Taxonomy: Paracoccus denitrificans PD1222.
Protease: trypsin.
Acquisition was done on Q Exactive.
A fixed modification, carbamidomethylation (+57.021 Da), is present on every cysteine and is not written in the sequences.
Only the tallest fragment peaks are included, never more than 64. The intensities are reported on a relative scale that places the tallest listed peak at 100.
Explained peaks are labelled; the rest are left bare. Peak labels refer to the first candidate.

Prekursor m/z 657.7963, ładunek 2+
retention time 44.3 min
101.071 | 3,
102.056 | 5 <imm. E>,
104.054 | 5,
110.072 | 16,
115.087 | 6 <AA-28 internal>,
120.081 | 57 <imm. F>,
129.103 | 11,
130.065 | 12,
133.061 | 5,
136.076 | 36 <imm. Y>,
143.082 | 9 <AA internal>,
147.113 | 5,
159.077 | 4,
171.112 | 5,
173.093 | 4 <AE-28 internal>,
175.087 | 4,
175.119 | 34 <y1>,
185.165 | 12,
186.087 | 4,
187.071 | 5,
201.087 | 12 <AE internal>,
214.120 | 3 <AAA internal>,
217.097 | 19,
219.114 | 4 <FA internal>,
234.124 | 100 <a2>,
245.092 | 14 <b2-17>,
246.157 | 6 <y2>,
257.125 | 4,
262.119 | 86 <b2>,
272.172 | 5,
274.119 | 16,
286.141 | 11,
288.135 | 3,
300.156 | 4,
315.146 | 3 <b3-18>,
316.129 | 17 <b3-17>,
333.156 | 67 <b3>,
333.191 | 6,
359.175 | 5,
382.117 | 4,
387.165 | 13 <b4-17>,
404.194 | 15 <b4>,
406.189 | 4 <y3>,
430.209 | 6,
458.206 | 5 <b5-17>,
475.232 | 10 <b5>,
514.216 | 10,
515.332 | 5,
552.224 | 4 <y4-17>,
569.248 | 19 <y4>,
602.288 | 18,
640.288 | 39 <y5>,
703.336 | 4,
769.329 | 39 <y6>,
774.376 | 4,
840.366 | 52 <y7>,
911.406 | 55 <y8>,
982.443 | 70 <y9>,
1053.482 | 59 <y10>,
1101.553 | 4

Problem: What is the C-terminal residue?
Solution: R = arginine.

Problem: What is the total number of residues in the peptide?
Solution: Residues: 12.

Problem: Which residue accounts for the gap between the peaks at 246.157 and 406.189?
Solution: Spacing 160.032 -> cysteine (C) with carbamidomethylation, residue mass 160.031.

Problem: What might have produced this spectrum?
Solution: NFAAAAEAYCAR
P(correct): 99%
Runners-up: none close

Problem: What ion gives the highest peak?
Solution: The peak at m/z 234.124 belongs to a2, i.e. the first 2 residues (NF), charge 1+, minus CO.